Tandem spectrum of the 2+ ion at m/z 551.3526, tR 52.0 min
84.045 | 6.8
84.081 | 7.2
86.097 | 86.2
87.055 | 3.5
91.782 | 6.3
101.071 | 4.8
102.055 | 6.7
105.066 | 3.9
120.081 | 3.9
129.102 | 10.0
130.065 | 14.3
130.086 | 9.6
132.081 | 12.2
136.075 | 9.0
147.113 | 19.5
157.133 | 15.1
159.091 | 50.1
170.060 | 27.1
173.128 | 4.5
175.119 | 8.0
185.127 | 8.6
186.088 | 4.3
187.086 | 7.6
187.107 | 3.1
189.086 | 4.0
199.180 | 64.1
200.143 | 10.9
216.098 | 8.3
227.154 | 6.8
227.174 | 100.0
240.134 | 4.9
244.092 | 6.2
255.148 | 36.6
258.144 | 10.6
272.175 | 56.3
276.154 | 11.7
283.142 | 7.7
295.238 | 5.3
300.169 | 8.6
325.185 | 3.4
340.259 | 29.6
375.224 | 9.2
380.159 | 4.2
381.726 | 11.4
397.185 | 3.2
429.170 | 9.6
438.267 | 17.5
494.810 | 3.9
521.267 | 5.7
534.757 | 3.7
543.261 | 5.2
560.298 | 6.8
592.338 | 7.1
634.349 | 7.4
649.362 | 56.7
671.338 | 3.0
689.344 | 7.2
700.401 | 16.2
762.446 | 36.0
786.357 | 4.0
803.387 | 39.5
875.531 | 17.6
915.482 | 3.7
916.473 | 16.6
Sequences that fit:
1. LLIIGTTSRK [0.99]
Mods: none; Calculated monoisotopic mass: 1100.6917 Da; Cleavages seen: 6 of 9; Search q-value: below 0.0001; From protein: Vesicle-fusing ATPase (Nsf, P46460)
Labelled peaks:
m/z 84.081: K-NH3 immonium
m/z 86.097: L/I immonium
m/z 129.102: y1-H2O
m/z 130.086: y1-NH3
m/z 147.113: y1
m/z 189.086: internal TS
m/z 199.180: a2
m/z 227.174: b2
m/z 325.185: y6++
m/z 340.259: b3
m/z 381.726: y7++
m/z 438.267: y8++
m/z 494.810: y9++
m/z 592.338: y5
m/z 649.362: y6
m/z 762.446: y7
m/z 875.531: y8
Probable second peptide in the scan: WLNENAVEK, charge 2, m/z 551.78; its peaks: y2 276.154, b2 300.169, y3 375.224, y6 689.344, y7 803.387, y8 916.473

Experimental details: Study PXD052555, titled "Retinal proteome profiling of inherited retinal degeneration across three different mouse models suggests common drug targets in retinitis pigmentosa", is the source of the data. Species sampled: Mus musculus. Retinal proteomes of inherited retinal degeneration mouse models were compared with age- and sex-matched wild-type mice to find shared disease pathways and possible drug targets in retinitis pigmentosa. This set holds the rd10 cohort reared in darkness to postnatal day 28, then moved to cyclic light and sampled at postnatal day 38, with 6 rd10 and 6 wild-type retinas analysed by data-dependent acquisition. Sample conditions: material: retina; genotype: wild type; health: healthy; time: postnatal day 38; setting: dark rearing to postnatal day 28, then cyclic light rearing for 9 days; sex: female. The proteins underwent trypsin digestion. Peptides were fragmented with HCD and the spectra were recorded on Q Exactive.